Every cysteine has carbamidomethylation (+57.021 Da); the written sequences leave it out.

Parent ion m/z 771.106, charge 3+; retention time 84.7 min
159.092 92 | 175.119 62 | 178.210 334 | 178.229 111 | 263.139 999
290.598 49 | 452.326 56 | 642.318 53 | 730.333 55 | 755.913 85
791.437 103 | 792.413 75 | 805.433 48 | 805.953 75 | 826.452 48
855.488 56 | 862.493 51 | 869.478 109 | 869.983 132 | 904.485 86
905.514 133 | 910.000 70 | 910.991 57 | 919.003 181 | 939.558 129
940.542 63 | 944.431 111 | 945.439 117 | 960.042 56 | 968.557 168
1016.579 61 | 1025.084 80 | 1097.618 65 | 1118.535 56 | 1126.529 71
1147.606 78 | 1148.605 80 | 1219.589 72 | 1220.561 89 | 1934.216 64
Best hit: KPLLESGTLGTK[GG]GNVQVVIPF
Est. probability: 0.99
Formula: C105H175N27O31
Explained intensity: 51%
From protein: Ubiquitin-like modifier-activating enzyme 1 (UBA1, P22314)
Protein positions: 593-613
Protein's organism: Homo sapiens
Observed mass: 2310.296 Da
Termini: one end was not made by the enzyme
Order not shown by the fragments: K1-L4, E5-T8, G10-T11, K12-N14, P20-F21
Labelled peaks:
ion	m/z
y2	263.139
b17^2	919.003
b18^2	968.557
b16^2 M+1	869.983
b9	939.558
b16^2	869.478
b14^2	755.913
b19^2	1025.084
b17-18^2	910.000
b11	1097.618
b19-17^2	1016.579
b4	452.326
b18-17^2	960.042
b15^2	805.433
b8	826.452

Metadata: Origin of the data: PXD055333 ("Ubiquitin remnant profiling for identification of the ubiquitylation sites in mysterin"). The specimen is from Homo sapiens. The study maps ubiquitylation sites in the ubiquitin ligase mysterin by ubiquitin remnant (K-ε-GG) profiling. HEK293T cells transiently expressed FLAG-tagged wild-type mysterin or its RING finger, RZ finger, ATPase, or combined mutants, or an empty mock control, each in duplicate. Sample details: strain: HEK293T; material: cells; genotype: mysterin wild type overexpression; extract: K-ε-GG ubiquitin remnant peptide enrichment. Digestion of the proteins employed trypsin. For these measurements the instrument was Orbitrap Fusion Lumos and fragmentation was done by HCD.